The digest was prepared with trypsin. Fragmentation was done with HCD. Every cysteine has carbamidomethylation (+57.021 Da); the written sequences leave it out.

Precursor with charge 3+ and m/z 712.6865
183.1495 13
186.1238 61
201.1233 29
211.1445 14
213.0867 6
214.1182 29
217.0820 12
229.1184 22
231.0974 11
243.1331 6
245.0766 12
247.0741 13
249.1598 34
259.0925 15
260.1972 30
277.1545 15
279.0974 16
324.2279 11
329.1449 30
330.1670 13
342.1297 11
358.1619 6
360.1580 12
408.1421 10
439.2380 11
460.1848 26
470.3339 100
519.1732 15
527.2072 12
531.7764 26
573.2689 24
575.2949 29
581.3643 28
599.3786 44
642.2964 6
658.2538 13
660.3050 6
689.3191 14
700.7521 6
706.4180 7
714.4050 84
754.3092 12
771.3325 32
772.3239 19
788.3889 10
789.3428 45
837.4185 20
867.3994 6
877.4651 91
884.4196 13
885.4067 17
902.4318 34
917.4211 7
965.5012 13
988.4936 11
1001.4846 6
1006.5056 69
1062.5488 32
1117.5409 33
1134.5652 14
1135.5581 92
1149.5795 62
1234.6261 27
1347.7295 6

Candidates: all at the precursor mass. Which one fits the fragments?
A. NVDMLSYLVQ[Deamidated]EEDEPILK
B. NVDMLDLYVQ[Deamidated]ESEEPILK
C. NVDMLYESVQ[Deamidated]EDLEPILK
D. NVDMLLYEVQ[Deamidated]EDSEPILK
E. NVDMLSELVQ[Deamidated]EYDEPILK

The answer is E. Looking at matched b and y ions, we get 9 for A, 7 for B, 7 for C, 7 for D and 18 for E.

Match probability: 90%
Also possible: NVDMLSELVQEYDEPILK selected as M+1 [5%]
Peak assignments for the leading candidate: [(260.1972, "y2 +LK"), (470.3339, "y4 +PI"), (599.3786, "y5 +E"), (714.4050, "y6 +D"), (877.4651, "y7 +Y"), (439.2380, "y7++"), (1006.5056, "y8 +E"), (1135.5581, "y9 +Q[Deamidated]"), (1234.6261, "y10 +V"), (1347.7295, "y11 +L"), (214.1182, "b2 +NV"), (329.1449, "b3 +D"), (460.1848, "b4 +M"), (573.2689, "b5 +L"), (660.3050, "b6 +S"), (789.3428, "b7 +E"), (902.4318, "b8 +L"), (1001.4846, "b9 +V"), (581.3643, "y5-H2O"), (988.4936, "y8-H2O"), (1117.5409, "y9-H2O"), (642.2964, "b6-H2O"), (771.3325, "b7-H2O"), (772.3239, "b7-NH3"), (884.4196, "b8-H2O"), (885.4067, "b8-NH3"), (186.1238, "a2"), (183.1495, "internal-PI-CO"), (201.1233, "internal-LS"), (211.1445, "internal-PI"), (217.0820, "internal-SE"), (229.1184, "internal-VQ[Deamidated]"), (231.0974, "internal-Q[Deamidated]E-CO"), (243.1331, "internal-EL"), (245.0766, "internal-DE"), (247.0741, "internal-DM"), (259.0925, "internal-Q[Deamidated]E"), (279.0974, "internal-YD"), (324.2279, "internal-PIL"), (330.1670, "internal-LSE"), (342.1297, "internal-DEP"), (358.1619, "internal-VQ[Deamidated]E"), (360.1580, "internal-DML"), (408.1421, "internal-EYD")]